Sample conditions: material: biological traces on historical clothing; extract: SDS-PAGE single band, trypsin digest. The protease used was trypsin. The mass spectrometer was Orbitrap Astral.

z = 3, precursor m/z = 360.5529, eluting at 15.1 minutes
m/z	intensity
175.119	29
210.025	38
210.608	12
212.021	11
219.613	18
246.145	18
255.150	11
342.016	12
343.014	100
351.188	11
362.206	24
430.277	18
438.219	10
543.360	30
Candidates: {"RGHSVLAIAR": 0.99}
Modified residues: none; Explained intensity: 37%; Bonds covered: 5 of 9; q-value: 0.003; Stretches of unproven order: R1-H3, A7-A9
Peak annotations: 175.119: y1, 430.277: y4, 543.360: y5, 351.188: b3, 438.219: b4, 219.613: b4^2, 210.608: b4-18^2